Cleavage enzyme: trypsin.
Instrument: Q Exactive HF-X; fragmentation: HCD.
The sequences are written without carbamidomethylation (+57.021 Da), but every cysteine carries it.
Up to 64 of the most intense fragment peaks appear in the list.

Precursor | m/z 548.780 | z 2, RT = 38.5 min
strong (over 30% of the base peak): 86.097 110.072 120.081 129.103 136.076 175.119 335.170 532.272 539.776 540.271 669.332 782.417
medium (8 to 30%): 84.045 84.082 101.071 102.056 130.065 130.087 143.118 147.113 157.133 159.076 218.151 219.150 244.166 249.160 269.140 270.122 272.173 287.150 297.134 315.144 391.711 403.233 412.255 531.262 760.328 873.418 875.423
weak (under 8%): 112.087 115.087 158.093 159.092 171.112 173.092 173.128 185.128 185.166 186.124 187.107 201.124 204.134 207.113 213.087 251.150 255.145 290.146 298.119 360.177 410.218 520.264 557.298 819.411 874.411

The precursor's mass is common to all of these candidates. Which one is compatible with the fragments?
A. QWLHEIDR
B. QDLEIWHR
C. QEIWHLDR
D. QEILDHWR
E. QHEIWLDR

(A)
Matching b and y ions: 9 for A, 1 for B, 3 for C, 1 for D and 3 for E.

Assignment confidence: 99%
Fragment assignments:
- y_1, 175.119
- y_2, 290.146
- y_3, 403.233
- y_4, 532.272
- y_5, 669.332
- y_5++, 335.170
- y_6, 782.417
- y_6++, 391.711
- b_2, 315.144
- y_1-NH3, 158.093
- b_2-H2O, 297.134
- b_2-NH3, 298.119
- b_3-H2O, 410.218
- a_1, 101.071
- a_2, 287.150
- precursor-H2O++, 539.776
- precursor-NH3++, 540.271
- int LH, 251.150
- imm(E-H2O), 84.045
- imm(L/I), 86.097
- imm(E), 102.056
- imm(H), 110.072
- imm(R-NH3), 112.087
- imm(W), 159.092